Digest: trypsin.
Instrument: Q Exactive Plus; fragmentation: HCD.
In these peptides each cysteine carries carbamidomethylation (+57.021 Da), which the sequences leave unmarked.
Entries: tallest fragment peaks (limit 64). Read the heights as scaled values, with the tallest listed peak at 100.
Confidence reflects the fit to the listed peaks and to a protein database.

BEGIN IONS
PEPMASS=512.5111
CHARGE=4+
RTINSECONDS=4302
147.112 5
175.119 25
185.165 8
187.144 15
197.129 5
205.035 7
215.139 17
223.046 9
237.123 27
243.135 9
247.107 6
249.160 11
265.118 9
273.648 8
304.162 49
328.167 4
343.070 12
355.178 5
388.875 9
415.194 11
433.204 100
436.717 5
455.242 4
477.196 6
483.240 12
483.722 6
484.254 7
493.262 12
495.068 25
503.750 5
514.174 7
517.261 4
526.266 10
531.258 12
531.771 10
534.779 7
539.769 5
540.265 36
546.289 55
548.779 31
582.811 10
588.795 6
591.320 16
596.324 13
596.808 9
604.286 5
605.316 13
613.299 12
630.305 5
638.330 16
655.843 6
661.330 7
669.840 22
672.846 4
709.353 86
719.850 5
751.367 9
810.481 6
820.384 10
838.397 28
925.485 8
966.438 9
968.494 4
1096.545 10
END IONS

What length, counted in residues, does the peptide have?
16 residues long.

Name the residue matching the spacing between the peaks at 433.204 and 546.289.
Observed difference: 113.085. Matching residue: leucine or isoleucine (L/I). Residue mass: 113.084.

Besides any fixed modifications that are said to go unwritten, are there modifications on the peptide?
Negative.

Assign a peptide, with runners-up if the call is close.
  ITMHIKEDQIEYLEER 0.99

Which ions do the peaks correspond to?
433.204 (y3); 709.353 (y5); 546.289 (y4); 304.162 (y2); 548.779 (b9²⁺); 838.397 (y6); 175.119 (y1); 669.840 (b11²⁺); 215.139 (b2); 187.144 (a2); 596.324 (b5); 605.316 (b10²⁺); 483.240 (b4); 415.194 (y3-H2O); 1096.545 (b9); 820.384 (y6-H2O); 243.135 (internal IE); 751.367 (b12²⁺); 596.808 (b10-NH3²⁺); 273.648 (y4²⁺); 661.330 (b11-NH3²⁺); 197.129 (b2-H2O); 539.769 (b9-H2O²⁺); 355.178 (y5²⁺); 968.494 (b8); 455.242 (a4); 328.167 (b3-H2O)

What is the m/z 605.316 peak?
m/z 605.316 is due to b10²⁺, that is, the first 10 residues (ITMHIKEDQI), charge 2+.

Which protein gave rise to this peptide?
Heat shock protein 90 (WBGene00107635, A0A8R1YC69, Pristionchus pacificus), residues 172 to 187.